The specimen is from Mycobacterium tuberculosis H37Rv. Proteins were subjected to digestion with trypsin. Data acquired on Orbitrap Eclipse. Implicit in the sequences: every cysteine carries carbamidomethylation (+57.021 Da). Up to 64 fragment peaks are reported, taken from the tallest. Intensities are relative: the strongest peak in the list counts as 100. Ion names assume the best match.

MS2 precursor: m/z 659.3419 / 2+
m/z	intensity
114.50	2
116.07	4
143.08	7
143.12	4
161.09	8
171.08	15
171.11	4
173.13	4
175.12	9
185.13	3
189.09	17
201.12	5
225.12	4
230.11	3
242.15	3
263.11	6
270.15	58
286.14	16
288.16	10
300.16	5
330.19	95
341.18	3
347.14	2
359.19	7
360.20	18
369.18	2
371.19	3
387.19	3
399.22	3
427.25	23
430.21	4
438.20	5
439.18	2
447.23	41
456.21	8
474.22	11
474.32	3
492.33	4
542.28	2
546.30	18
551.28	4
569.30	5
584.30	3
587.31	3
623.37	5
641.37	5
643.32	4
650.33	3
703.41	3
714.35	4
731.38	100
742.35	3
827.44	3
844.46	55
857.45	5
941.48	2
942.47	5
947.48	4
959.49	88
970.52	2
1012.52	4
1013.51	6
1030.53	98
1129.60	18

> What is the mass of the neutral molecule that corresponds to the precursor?
The expression (m/z − 1.00728) × 2 evaluates to 1316.669 Da.

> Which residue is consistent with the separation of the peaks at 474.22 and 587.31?
The gap equals 113.09 and corresponds to leucine or isoleucine (L/I), which has a residue mass of 113.08.

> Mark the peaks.
y1 = 175.12 | y3 = 360.20 | y4 = 447.23 | y5 = 546.30 | y7 = 731.38 | y8 = 844.46 | y9 = 959.49 | y10 = 1030.53 | y11 = 1129.60 | b2 = 189.09 | b3 = 288.16 | b4 = 359.19 | b5 = 474.22 | b6 = 587.31 | y4-NH3 = 430.21 | y6-NH3 = 643.32 | y7-NH3 = 714.35 | y8-NH3 = 827.44 | y9-H2O = 941.48 | y9-NH3 = 942.47 | y10-H2O = 1012.52 | y10-NH3 = 1013.51 | b2-H2O = 171.08 | b3-H2O = 270.15 | b4-H2O = 341.18 | b5-H2O = 456.21 | b6-H2O = 569.30 | a2 = 161.09 | p-H2O++ = 650.33 | internal VA-CO = 143.12 | internal VA = 171.11 | internal TV-CO = 173.13 | internal LA = 185.13 | internal TV = 201.12 | internal VAD = 286.14 | internal ADL = 300.16 | internal ADLA = 371.19 | internal TVAD = 387.19 | internal VADL = 399.22

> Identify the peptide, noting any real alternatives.
1. STVADLANVSGQR: confident, 99%

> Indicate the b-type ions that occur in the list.
b2, b3, b4, b5 and b6.